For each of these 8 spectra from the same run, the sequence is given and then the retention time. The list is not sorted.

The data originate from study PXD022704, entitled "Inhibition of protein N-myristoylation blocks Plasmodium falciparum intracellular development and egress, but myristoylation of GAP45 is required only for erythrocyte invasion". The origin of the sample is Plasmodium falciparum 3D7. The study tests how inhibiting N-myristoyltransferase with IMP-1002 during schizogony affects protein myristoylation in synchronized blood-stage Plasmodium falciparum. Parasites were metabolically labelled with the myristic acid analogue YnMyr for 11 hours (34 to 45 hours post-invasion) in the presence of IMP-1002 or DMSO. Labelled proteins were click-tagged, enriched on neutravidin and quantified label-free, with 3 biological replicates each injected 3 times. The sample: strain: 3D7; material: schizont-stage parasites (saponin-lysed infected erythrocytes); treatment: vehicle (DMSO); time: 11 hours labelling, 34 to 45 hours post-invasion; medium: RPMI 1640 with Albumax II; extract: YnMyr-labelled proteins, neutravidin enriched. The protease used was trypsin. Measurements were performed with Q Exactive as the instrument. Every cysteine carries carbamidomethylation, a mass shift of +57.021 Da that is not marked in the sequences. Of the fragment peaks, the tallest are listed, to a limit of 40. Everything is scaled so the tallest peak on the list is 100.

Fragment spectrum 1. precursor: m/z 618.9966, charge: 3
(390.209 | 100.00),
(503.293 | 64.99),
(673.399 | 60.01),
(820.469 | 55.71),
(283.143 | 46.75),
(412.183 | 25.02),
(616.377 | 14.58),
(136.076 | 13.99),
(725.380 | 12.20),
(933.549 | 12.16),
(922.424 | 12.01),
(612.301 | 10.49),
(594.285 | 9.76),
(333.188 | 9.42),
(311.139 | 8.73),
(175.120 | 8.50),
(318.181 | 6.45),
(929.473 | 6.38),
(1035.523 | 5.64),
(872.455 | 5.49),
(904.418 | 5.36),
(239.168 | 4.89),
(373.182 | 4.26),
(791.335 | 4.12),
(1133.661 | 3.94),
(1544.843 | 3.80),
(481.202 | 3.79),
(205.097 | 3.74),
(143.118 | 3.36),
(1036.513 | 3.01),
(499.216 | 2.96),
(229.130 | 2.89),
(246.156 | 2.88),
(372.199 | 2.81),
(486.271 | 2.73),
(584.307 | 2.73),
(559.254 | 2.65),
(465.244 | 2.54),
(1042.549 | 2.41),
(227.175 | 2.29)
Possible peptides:
  YFPGQESLIFGILGSAR 99%
Assignments: 175.120 -> y1; 246.156 -> y2; 333.188 -> y3; 390.209 -> y4; 503.293 -> y5; 616.377 -> y6; 673.399 -> y7; 820.469 -> y8; 933.549 -> y9; 1133.661 -> y11; 1544.843 -> y15; 311.139 -> b2; 922.424 -> b8; 1035.523 -> b9; 229.130 -> y2-NH3; 372.199 -> y4-H2O; 373.182 -> y4-NH3; 486.271 -> y5-NH3; 791.335 -> b7-H2O; 904.418 -> b8-H2O; 283.143 -> a2; 205.097 -> internal-FG; 227.175 -> internal-LI; 318.181 -> internal-IFG; 412.183 -> internal-PGQE; 499.216 -> internal-PGQES; 612.301 -> internal-PGQESL; 136.076 -> immonium Y
Retention time: 95.9 min

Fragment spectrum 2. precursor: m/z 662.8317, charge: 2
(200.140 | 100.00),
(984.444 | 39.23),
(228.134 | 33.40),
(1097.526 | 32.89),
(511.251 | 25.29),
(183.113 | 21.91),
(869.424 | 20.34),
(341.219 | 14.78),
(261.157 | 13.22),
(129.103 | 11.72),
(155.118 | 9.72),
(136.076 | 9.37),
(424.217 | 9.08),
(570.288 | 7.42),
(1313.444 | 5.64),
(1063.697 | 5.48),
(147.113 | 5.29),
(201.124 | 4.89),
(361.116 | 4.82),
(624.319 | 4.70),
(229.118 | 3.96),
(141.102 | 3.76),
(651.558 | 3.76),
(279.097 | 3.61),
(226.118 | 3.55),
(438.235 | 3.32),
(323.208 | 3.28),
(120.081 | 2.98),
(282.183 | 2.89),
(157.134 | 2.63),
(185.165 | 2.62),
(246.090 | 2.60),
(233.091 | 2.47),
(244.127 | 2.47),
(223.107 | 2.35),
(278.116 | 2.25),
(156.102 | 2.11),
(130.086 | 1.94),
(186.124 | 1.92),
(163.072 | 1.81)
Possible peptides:
  NLLDMNISYNK 99%
Assignments: 147.113 -> y1; 261.157 -> y2; 424.217 -> y3; 511.251 -> y4; 869.424 -> y7; 984.444 -> y8; 1097.526 -> y9; 228.134 -> b2; 341.219 -> b3; 129.103 -> y1-H2O; 130.086 -> y1-NH3; 244.127 -> y2-NH3; 323.208 -> b3-H2O; 438.235 -> b4-H2O; 200.140 -> a2; 183.113 -> internal-IS-H2O; 201.124 -> internal-IS; 229.118 -> internal-LD; 246.090 -> internal-MN; 361.116 -> internal-DMN; 136.076 -> immonium Y
Retention time: 61.7 min

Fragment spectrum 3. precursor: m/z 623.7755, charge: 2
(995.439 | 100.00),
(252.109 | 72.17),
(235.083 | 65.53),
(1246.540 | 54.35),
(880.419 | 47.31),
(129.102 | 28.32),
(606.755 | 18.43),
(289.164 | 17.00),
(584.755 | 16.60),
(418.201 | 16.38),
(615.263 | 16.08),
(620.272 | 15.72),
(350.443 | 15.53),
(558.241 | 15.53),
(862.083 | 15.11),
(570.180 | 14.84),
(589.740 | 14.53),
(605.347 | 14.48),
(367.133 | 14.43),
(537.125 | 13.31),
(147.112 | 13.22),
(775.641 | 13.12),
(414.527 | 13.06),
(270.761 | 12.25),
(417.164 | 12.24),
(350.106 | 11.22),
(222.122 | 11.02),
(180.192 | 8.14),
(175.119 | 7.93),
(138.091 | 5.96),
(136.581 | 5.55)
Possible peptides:
  NHDFLSDENR 99%
Assignments: 175.119 -> y1; 289.164 -> y2; 418.201 -> y3; 620.272 -> y5; 880.419 -> y7; 995.439 -> y8; 252.109 -> b2; 367.133 -> b3; 558.241 -> y9-NH3^2; 235.083 -> b2-NH3; 350.106 -> b3-NH3; 615.263 -> p-NH3^2; 1246.540 -> p
Retention time: 25.7 min

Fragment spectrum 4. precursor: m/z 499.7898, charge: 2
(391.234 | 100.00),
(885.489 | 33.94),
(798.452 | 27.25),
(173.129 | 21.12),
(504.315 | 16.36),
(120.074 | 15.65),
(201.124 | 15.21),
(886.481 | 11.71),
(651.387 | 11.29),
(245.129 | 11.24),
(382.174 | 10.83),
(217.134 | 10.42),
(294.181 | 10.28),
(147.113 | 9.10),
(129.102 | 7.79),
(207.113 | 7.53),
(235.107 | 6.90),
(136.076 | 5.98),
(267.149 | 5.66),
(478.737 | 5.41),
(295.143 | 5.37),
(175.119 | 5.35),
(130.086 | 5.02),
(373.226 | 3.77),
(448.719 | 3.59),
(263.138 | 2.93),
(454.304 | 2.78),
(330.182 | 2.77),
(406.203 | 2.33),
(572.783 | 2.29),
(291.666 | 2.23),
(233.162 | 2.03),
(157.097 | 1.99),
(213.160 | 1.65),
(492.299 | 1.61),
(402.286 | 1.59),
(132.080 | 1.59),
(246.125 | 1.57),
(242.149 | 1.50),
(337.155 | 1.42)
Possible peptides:
  ISFFLPFK 99%
Assignments: 147.113 -> y1; 294.181 -> y2; 391.234 -> y3; 504.315 -> y4; 651.387 -> y5; 798.452 -> y6; 885.489 -> y7; 201.124 -> b2; 129.102 -> y1-H2O; 130.086 -> y1-NH3; 373.226 -> y3-H2O; 330.182 -> b3-H2O; 173.129 -> a2; 207.113 -> internal-SF-CO; 217.134 -> internal-PF-CO; 235.107 -> internal-SF; 245.129 -> internal-PF; 267.149 -> internal-FF-CO; 295.143 -> internal-FF; 382.174 -> internal-SFF
Retention time: 79.6 min

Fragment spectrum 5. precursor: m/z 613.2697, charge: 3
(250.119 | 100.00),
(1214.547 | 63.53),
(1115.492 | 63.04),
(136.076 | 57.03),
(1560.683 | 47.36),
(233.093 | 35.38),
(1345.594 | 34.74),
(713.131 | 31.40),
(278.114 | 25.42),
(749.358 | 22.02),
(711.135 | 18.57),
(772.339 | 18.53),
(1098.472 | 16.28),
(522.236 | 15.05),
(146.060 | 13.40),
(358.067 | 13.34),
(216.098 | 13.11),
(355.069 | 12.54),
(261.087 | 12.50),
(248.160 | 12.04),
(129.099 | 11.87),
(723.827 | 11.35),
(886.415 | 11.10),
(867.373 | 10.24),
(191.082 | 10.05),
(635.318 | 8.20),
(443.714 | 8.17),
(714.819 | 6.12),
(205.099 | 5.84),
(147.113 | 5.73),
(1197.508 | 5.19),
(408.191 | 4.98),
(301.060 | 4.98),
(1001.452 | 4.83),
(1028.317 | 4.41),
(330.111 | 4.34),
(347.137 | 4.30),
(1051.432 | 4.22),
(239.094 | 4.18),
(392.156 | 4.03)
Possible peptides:
  NYNTMVNDHNINCTK 99%
Assignments: 147.113 -> y1; 248.160 -> y2; 408.191 -> y3; 522.236 -> y4; 635.318 -> y5; 749.358 -> y6; 886.415 -> y7; 443.714 -> y7^2; 1001.452 -> y8; 1115.492 -> y9; 1214.547 -> y10; 1345.594 -> y11; 723.827 -> y12^2; 1560.683 -> y13; 278.114 -> b2; 392.156 -> b3; 1098.472 -> y9-NH3; 714.819 -> y12-H2O^2; 772.339 -> y13-NH3^2; 261.087 -> b2-NH3; 250.119 -> a2; 216.098 -> internal-NT; 347.137 -> internal-NTM; 136.076 -> immonium Y
Retention time: 28.6 min

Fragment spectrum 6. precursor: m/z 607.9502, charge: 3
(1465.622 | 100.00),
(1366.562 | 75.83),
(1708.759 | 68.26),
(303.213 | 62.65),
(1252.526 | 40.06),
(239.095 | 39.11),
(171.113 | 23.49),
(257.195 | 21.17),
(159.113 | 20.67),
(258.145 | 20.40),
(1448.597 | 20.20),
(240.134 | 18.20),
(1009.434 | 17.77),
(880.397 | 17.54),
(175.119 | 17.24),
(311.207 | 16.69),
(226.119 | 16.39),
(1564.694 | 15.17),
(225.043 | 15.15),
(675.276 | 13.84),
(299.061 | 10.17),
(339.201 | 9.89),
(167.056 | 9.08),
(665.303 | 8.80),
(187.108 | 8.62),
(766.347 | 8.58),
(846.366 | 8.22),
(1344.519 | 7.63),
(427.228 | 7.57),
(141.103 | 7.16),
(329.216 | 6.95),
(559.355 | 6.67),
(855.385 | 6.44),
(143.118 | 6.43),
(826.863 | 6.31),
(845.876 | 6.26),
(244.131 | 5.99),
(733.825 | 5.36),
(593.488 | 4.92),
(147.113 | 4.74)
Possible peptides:
  LGSVVNNEENTCSDKR 99%
Assignments: 175.119 -> y1; 303.213 -> y2; 665.303 -> y5; 766.347 -> y6; 880.397 -> y7; 1009.434 -> y8; 1252.526 -> y10; 1366.562 -> y11; 1465.622 -> y12; 1564.694 -> y13; 1708.759 -> y15; 171.113 -> b2; 258.145 -> b3; 244.131 -> y4-H2O^2; 675.276 -> y11-NH3^2; 1448.597 -> y12-NH3; 845.876 -> y15-H2O^2; 846.366 -> y15-NH3^2; 240.134 -> b3-H2O; 339.201 -> b4-H2O; 143.118 -> a2; 159.113 -> internal-SV-CO; 187.108 -> internal-SV; 427.228 -> internal-VVNN
Retention time: 20.2 min

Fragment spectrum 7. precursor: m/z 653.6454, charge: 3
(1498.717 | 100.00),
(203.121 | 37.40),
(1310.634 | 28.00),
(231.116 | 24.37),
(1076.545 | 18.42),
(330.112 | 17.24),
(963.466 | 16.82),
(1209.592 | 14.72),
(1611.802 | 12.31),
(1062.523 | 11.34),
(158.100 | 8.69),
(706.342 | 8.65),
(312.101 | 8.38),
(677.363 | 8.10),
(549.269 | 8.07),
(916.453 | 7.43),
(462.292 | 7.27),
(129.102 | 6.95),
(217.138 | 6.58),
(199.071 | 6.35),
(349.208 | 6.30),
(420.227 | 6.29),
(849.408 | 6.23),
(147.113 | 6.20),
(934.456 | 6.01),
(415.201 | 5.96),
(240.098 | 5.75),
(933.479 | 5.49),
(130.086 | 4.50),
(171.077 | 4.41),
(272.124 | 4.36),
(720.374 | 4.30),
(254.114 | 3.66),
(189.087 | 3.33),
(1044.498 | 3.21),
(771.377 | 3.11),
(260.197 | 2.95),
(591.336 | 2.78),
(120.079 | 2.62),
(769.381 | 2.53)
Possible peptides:
  ESMISTTFEQQKECLK 99%
Assignments: 147.113 -> y1; 260.197 -> y2; 420.227 -> y3; 549.269 -> y4; 677.363 -> y5; 933.479 -> y7; 1062.523 -> y8; 1209.592 -> y9; 1310.634 -> y10; 706.342 -> y11^2; 1498.717 -> y12; 1611.802 -> y13; 129.102 -> y1-H2O; 130.086 -> y1-NH3; 916.453 -> y7-NH3; 199.071 -> b2-H2O; 330.112 -> b3-H2O; 189.087 -> a2; 120.079 -> immonium F
Looks chimeric with: MVLNEEEITTK (2+), giving 231.116 -> b2; 349.208 -> y3; 462.292 -> y4; 591.336 -> y5; 720.374 -> y6; 963.466 -> y8; 1076.545 -> y9
Retention time: 44.4 min

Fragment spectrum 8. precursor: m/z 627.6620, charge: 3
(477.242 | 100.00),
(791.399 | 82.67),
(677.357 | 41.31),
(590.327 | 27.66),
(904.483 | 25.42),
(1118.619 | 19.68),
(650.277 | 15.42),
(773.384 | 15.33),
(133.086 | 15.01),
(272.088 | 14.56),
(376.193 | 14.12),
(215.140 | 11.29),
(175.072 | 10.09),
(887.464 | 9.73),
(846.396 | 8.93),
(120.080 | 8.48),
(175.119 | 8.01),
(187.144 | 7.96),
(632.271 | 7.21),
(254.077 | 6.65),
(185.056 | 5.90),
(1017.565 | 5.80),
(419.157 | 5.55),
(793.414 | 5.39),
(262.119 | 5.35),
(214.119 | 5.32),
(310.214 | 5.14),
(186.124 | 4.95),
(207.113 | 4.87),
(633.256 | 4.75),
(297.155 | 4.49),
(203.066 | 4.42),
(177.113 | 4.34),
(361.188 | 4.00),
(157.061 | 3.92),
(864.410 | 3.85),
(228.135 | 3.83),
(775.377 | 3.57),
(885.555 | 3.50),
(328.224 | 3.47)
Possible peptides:
  DSSFNVITLINSITSNR 99%
Assignments: 175.119 -> y1; 376.193 -> y3; 477.242 -> y4; 590.327 -> y5; 677.357 -> y6; 791.399 -> y7; 904.483 -> y8; 1017.565 -> y9; 1118.619 -> y10; 203.066 -> b2; 650.277 -> b6; 864.410 -> b8; 773.384 -> y7-H2O; 887.464 -> y8-NH3; 185.056 -> b2-H2O; 272.088 -> b3-H2O; 419.157 -> b4-H2O; 632.271 -> b6-H2O; 633.256 -> b6-NH3; 846.396 -> b8-H2O; 175.072 -> a2; 186.124 -> internal-NV-CO; 187.144 -> internal-IT-CO; 214.119 -> internal-NV; 215.140 -> internal-IT; 228.135 -> internal-IN; 262.119 -> internal-FN; 310.214 -> internal-ITL-H2O; 328.224 -> internal-ITL; 361.188 -> internal-FNV; 120.080 -> immonium F
Retention time: 104.1 min